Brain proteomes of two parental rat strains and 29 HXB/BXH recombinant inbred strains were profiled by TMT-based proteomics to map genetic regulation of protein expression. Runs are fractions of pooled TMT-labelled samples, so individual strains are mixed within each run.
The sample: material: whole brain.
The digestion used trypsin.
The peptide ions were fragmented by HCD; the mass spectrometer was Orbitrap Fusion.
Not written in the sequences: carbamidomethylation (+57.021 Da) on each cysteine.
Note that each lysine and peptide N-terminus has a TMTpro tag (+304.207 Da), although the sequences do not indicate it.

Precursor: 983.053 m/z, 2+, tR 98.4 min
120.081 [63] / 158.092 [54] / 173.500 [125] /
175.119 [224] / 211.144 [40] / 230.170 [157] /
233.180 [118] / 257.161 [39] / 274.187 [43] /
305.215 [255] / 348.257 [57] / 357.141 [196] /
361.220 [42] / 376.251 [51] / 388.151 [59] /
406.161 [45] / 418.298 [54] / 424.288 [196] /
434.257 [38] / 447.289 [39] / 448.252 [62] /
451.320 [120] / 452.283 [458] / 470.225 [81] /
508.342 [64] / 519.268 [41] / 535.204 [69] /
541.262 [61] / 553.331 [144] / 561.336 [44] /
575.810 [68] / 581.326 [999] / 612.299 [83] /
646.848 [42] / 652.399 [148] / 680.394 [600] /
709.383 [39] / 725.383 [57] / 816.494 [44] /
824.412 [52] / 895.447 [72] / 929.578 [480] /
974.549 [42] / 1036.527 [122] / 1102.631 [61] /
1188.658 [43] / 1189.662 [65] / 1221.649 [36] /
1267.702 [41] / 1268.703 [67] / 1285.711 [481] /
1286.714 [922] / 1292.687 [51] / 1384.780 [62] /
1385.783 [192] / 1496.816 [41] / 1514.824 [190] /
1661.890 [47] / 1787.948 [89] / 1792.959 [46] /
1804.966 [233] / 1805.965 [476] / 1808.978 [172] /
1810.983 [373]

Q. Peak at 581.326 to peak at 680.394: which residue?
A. That is a gap of 99.068, so it matches valine (V) (residue mass 99.068).

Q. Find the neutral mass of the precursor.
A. The value is 1964.091 Da, the product of (m/z − 1.00728) and 2.

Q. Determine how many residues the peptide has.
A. The peptide has 16 residues.

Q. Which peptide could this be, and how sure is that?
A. FEVPSGDLAALLSSVR
Estimated probability: 99%
Lower-ranked matches: none

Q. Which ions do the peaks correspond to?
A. y1 at 175.119, y2 at 274.187, y3 at 361.220, y4 at 448.252, y5 at 561.336, y8 at 816.494, y9 at 929.578, y12 at 1188.658, y13 at 1285.711, y14 at 1384.780, b1 at 452.283, b2 at 581.326, b3 at 680.394, b7 at 1036.527, y1-NH3 at 158.092, y2-NH3 at 257.161, y13-H2O at 1267.702, a1 at 424.288, a2 at 553.331, a3 at 652.399, int PSGD at 357.141, int PSGDL at 470.225, int PSGDLA at 541.262, immonium F at 120.081, whole tag at 305.215

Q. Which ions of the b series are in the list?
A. b1, b2, b3 and b7.

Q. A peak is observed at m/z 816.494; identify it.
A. m/z 816.494 = y8; the last 8 residues (AALLSSVR), charge 1+.